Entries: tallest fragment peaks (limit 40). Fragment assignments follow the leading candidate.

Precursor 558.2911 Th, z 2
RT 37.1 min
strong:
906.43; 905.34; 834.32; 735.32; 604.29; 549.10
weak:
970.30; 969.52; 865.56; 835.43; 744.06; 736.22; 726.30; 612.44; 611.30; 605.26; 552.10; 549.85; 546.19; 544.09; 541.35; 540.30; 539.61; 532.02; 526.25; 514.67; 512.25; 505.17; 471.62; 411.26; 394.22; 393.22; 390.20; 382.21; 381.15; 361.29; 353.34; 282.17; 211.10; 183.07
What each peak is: {"y3": 390.20, "y4": 505.17, "y5": 604.29, "y6": 735.32, "y7": 834.32, "y8": 905.34, "b2": 211.10, "b3": 282.17, "b4": 381.15, "b5": 512.25, "b6": 611.30, "b7": 726.30, "b9": 969.52, "a2": 183.07, "a4": 353.34, "precursor-H2O^2": 549.10, "b4 M+1": 382.21, "y5 M+1": 605.26, "b6 M+1": 612.44, "y6 M+1": 736.22, "y7 M+1": 835.43, "y8 M+1": 906.43}
Possible identities:
1. PIAVMVDNEK: secure
PTMs: none; Molecular formula: C48H82N12O16S; Calculated mass: 1114.5692 Da; Precursor error: -1.4 ppm; Explained intensity: 82%; Bond coverage: 7 of 9; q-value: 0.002; Organism: Butyrivibrio fibrisolvens; Residues whose order the peaks leave open: P1-I2, N8-E9

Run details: Cell pellets sonicated, proteins separated by SDS-PAGE with in-gel digestion, or S-Trap plus basic pH reversed-phase fractionation for pairwise pellets; supernatants enriched with StrataClean beads then gel. C18 nanoLC, CID data-dependent MS/MS on LTQ Orbitrap, Velos Pro or Elite. Protease for the digest: trypsin. Peptide fragmentation: CID. Fragment m/z values are accurate only to about 0.5.